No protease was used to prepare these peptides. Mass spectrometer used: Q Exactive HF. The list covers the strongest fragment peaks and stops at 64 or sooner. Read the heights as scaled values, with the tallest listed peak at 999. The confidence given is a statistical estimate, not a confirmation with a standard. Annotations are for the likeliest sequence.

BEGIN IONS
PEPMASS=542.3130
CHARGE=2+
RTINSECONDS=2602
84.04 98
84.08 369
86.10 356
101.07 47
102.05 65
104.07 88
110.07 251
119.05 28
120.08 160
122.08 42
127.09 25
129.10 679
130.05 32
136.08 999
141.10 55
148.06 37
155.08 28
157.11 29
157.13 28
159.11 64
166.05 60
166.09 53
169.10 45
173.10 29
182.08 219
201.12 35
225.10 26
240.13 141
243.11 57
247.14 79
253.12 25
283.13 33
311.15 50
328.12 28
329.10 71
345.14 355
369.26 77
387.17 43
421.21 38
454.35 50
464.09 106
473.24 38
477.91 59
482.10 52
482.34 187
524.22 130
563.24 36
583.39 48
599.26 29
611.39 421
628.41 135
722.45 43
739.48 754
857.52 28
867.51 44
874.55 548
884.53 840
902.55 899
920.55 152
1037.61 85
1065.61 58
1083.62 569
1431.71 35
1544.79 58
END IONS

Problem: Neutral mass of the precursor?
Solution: Take the m/z, subtract 1.00728, multiply what remains by 2, and you get 1082.611 Da.

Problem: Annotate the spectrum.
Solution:
136.08: imm(Y)
902.55: b7
884.53: b7-H2O
739.48: b6
1083.62: precursor
874.55: a7
611.39: b5
84.08: imm(K-NH3)
86.10: imm(L/I)
345.14: y2
182.08: y1
482.34: b4
84.04: imm(E-H2O)
369.26: b3
102.05: imm(E)
454.35: a4
583.39: a5
722.45: b6-NH3
421.21: int. EKY
473.24: y3

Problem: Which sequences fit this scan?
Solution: RVIIEKYY
Match confidence: very strong, 99%

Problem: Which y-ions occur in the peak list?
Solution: y1, y2 and y3.

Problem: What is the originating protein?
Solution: Small ribosomal subunit protein eS17 (RPS17, P08708, Homo sapiens), residues 14 to 21.

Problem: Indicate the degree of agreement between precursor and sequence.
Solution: Theory gives m/z 542.3135; the error is then -0.9 ppm.

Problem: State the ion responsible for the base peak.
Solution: Ion: imm(Y). m/z: 136.08. Corresponds to the immonium ion of tyrosine.